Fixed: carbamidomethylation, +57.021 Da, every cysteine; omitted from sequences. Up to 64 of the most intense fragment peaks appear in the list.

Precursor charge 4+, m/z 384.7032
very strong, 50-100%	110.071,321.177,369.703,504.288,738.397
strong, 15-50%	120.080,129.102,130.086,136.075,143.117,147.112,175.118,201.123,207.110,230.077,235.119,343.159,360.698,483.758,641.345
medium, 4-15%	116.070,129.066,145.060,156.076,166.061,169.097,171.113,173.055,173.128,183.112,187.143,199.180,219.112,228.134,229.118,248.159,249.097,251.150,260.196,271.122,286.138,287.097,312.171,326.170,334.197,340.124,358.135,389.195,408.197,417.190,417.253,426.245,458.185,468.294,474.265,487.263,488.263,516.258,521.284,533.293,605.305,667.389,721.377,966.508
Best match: GAVDGGLDIPHSNKR - 0.99
Modified residues: none
Formula: C64H106N22O22
Precursor mass error: -1.0 ppm
Share of listed intensity explained: 64%
Bond coverage: 10 of 14
From protein: RP-L5e (MEDL_49987, A0A8S3U208)
Residues: 69-83
Organism: Mytilus edulis
Measured neutral mass: 1534.784 Da
Order taken from the database: G1-A2, G5-L7, N13-K14
Peak labels:
110.07	Imm-H
129.07	b2
143.12	int. AV-28
145.06	int. DG-28
171.11	int. AV
173.06	int. DG
175.12	y1
201.12	int. LD-28
228.13	b3
229.12	int. LD
230.08	int. DGG
235.12	int. PH
286.14	int. AVD
312.17	y5-18^2
321.18	y5^2
326.17	int. DIP
343.16	b4
360.70	y6-18^2
369.70	y6^2
417.25	y3
426.25	y7^2
483.76	y8^2
487.26	y4-17
504.29	y4
641.35	y5
721.38	y6-17
738.40	y6
966.51	y8

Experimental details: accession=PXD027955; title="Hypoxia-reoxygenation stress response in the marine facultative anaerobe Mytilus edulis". The biological material was derived from Mytilus edulis. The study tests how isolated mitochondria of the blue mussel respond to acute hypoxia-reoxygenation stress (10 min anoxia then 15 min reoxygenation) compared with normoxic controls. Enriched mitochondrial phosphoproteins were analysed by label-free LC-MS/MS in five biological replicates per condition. Peptides were produced with trypsin as the protease. Measurements were performed with Q Exactive as the instrument.